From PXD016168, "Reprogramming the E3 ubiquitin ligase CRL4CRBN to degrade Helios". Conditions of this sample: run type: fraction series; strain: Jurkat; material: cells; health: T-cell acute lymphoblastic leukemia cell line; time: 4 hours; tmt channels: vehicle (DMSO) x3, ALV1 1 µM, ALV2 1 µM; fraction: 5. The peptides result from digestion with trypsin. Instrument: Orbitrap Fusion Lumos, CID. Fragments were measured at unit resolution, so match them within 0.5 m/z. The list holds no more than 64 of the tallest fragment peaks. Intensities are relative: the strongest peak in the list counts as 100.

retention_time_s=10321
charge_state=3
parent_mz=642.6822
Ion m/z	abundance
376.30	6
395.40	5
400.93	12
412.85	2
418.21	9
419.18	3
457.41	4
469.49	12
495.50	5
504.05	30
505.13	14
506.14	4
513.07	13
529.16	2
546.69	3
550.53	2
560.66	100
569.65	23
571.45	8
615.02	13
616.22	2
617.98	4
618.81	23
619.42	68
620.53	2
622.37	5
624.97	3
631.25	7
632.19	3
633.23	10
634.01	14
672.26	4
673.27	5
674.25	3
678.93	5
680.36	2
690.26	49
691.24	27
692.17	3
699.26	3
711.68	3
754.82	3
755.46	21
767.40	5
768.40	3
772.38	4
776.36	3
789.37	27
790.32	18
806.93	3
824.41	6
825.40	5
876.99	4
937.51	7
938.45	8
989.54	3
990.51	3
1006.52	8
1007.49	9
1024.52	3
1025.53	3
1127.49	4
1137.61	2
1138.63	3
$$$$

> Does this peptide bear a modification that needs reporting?
Yes, list a TMT 6/10/11-plex tag on the N-terminus.

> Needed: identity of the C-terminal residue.
Arginine, symbol R.

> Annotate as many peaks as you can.
| m/z | ion |
|---|---|
| 418.21 | y3 +NER |
| 633.23 | y5 +QS |
| 690.26 | y6 +G |
| 789.37 | y7 +V |
| 989.54 | y9 +SI |
| 824.41 | b5 |
| 937.51 | b6 +I |
| 469.49 | b6 2+ |
| 1024.52 | b7 +S |
| 513.07 | b7 2+ |
| 1137.61 | b8 +I |
| 569.65 | b8 2+ |
| 618.81 | b9 2+ +V |
| 672.26 | y6-H2O |
| 673.27 | y6-NH3 |
| 1006.52 | b7-H2O |
| 1007.49 | b7-NH3 |
| 504.05 | b7-H2O 2+ |
| 560.66 | b8-H2O 2+ |
| 419.18 | y3 13C |
| 674.25 | y6-NH3 13C |
| 691.24 | y6 13C |

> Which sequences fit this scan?
[+229.1629]-YNFLGISIVGQSNER
Probability: 99%
Could also be: nothing close